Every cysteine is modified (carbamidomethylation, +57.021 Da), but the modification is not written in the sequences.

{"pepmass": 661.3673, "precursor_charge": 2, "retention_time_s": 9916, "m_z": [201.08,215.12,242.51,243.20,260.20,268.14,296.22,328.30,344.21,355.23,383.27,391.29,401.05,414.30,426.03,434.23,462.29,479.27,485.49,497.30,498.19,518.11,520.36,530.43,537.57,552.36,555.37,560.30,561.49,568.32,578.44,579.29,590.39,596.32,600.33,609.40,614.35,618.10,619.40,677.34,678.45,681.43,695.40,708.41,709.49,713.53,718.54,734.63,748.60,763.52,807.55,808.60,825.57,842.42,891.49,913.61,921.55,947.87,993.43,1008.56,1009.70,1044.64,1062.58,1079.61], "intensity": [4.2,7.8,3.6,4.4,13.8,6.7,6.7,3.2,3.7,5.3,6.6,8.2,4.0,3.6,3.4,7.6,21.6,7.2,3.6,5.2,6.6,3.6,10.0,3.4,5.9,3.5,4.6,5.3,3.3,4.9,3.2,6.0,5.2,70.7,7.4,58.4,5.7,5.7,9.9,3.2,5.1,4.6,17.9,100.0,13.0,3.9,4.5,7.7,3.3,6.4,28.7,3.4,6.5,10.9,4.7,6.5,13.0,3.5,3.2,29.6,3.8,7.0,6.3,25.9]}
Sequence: ELASNVVFAMLK (confidence 99%)
PTMs: none; Elemental formula: C60H100N14O17S; Mass error: +6.7 ppm; Matched intensity: 68%; Bond coverage: 9 of 11; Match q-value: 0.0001; Stretches of unproven order: E1-L2, L11-K12
Assigned peaks: a2 215.12; y2 260.20; b3-H2O 296.22; b4-H2O 383.27; y3 391.29; y4 462.29; b5-H2O 497.30; b5-NH3 498.19; b6-H2O 596.32; y5 609.40; b6 614.35; b7-H2O 695.40; y6 708.41; y6 M+1 709.49; b7 713.53; y7 807.55; y7 M+1 808.60; b8-H2O 842.42; y8 921.55; y9 1008.56; y9 M+1 1009.70; y10 1079.61

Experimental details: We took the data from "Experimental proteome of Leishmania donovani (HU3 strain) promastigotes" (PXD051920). organism=Leishmania donovani. Sample conditions: strain: HU3; material: promastigote cells; time: mid-logarithmic growth phase; medium: RPMI with 10% fetal bovine serum and hemin. Digestion of the proteins employed trypsin. The instrument used was LTQ Orbitrap Velos. Expect fragment mass errors of up to 0.5 m/z.